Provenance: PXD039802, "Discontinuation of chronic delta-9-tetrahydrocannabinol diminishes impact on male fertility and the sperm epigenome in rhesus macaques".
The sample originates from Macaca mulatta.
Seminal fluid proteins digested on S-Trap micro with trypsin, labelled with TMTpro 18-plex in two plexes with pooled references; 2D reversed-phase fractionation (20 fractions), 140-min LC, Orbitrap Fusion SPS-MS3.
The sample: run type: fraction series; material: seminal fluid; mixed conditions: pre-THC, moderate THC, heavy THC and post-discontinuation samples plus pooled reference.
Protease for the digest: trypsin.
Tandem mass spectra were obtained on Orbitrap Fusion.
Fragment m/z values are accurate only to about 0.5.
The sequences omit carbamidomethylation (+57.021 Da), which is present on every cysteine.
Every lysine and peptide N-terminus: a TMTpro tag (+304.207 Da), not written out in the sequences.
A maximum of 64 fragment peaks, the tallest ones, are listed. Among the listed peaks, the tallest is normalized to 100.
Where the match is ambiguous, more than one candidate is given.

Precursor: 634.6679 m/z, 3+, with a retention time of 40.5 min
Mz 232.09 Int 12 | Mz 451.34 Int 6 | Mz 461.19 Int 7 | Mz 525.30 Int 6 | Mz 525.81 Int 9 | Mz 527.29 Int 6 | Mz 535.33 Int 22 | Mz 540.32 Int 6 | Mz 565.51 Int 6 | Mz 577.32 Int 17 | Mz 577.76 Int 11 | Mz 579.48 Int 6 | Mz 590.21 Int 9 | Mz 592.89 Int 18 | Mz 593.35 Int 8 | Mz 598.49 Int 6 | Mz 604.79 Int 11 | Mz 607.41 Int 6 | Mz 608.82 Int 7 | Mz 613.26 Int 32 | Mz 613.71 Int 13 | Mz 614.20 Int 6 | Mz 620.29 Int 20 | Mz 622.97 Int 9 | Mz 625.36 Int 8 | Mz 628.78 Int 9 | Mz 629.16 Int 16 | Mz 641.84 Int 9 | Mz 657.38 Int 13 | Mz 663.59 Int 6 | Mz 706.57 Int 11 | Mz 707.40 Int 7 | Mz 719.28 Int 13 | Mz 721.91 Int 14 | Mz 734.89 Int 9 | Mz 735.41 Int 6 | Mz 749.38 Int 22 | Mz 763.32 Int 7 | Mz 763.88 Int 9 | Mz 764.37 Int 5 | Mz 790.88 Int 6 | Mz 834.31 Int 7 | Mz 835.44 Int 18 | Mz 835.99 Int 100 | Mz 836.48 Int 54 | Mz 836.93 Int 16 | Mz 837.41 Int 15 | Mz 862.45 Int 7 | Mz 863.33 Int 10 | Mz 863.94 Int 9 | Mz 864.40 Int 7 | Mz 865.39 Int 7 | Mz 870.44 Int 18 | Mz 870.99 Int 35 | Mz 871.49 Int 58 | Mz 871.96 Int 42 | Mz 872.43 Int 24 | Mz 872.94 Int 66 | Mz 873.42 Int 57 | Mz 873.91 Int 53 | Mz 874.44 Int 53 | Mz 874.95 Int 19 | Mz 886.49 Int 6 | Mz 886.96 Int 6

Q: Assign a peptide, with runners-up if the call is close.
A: EGEEITCKDGR (prob. 99%)

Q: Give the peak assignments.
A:
ion	m/z
y2	232.09
y7++	577.32
b3	620.29
p-H2O+++	628.78
y8++	641.84
y9++	706.57
y10++	734.89
b4	749.38
b9++	835.99
b5	862.45

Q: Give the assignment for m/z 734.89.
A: The ion observed at m/z 734.89 is y10++. It represents the last 10 residues (GEEITCKDGR), charge 2+.

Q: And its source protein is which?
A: Complement factor H (CFH, H9H3P6), residues 847 to 857.

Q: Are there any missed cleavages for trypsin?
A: 1: after K8.